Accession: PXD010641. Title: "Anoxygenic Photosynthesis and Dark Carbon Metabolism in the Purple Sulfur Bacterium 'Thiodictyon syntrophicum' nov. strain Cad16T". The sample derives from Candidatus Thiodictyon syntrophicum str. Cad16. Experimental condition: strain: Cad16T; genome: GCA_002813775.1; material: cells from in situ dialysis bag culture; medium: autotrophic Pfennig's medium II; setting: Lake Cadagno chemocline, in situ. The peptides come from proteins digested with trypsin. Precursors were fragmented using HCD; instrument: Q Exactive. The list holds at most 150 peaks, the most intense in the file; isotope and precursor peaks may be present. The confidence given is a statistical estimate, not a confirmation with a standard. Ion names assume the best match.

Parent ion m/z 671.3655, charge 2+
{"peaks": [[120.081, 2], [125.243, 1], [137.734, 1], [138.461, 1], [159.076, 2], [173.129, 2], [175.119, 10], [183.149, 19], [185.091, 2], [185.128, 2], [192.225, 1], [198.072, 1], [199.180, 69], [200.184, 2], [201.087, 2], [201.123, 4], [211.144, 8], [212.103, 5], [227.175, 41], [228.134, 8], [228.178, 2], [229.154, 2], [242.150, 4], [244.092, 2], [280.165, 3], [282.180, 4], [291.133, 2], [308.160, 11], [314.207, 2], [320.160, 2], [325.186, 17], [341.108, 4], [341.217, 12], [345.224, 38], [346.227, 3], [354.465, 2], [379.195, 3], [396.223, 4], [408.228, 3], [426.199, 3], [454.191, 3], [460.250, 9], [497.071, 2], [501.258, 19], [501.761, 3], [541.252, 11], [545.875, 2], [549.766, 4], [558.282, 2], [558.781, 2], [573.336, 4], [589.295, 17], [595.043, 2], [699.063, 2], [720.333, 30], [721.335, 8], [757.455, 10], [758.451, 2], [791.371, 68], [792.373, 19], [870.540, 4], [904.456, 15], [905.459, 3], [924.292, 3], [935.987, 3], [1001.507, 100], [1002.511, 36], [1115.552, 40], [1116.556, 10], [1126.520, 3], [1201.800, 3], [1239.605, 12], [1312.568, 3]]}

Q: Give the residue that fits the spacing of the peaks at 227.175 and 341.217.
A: The separation is 114.042, consistent with asparagine (N) at residue mass 114.043.

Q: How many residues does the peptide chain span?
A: It has 12 residues.

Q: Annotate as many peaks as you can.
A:
1001.507 y9
199.180 a2
791.371 y7
227.175 b2
1115.552 y10
345.224 y3
1002.511 y9 isotope
720.333 y6
501.258 y9++
183.149 int PI-CO
792.373 y7 isotope
325.186 int INP
589.295 y5
904.456 y8
341.217 b3
175.119 y1
1116.556 y10 isotope
460.250 y4
211.144 int PI
721.335 y6 isotope
228.134 int IN
212.103 int NP
282.180 int PIA
396.223 int NPIA
549.766 y10-NH3++
905.459 y8 isotope
501.761 y9++ isotope
346.227 y3 isotope
558.781 y10++ isotope
558.282 y10++
200.184 a2 isotope
228.178 b2 isotope
185.128 int IA

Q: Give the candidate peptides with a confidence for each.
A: LINPIAMEDGLR
Chance of being right: 0.99
Other contenders: none close